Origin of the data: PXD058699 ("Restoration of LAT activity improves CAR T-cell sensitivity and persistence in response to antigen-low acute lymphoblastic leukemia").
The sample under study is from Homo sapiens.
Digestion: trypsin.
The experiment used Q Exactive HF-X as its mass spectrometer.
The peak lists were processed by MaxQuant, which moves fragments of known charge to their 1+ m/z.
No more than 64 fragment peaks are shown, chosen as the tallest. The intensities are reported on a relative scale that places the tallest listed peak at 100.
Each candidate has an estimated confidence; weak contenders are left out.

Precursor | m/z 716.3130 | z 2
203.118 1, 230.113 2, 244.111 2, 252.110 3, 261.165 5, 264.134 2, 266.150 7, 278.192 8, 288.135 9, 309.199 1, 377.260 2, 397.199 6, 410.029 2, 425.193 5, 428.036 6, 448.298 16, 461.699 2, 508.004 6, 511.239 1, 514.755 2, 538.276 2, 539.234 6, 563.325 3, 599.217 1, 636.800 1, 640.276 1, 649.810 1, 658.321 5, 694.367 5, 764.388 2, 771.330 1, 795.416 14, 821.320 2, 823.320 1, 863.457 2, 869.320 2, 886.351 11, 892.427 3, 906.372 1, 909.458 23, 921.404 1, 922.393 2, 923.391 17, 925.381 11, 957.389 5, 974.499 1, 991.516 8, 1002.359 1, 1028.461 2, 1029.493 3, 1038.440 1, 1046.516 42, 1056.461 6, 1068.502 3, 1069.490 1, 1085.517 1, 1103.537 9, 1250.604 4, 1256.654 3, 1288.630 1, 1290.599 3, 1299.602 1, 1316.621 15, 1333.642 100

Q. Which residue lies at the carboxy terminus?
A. R, arginine.

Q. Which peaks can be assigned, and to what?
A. [(252.110, "int HN"), (261.165, "y2-NH3"), (278.192, "y2"), (288.135, "b3-H3PO4"), (377.260, "y3"), (425.193, "b4-H3PO4"), (448.298, "y4"), (514.755, "y9-H2O²⁺"), (539.234, "b5-H3PO4"), (563.325, "y5"), (694.367, "y6"), (771.330, "b7-H3PO4"), (795.416, "y7"), (886.351, "b8-H3PO4"), (892.427, "y8-NH3"), (909.458, "y8"), (957.389, "b9-H3PO4"), (1029.493, "y9-NH3"), (1046.516, "y9"), (1056.461, "b10-H3PO4"), (1085.517, "y10-H2O"), (1103.537, "y10"), (1250.604, "y11")]

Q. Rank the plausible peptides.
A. T[Phospho]FGHNTMDAVPR[Label:13C(6)], confident

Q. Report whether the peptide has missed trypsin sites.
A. Missed cleavages: none.

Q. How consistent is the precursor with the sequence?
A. m/z calculated: 716.3127. Resulting error: +0.4 ppm.

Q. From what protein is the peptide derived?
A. Solute carrier family 12 member 2 (SLC12A2, P55011), residues 212 to 223.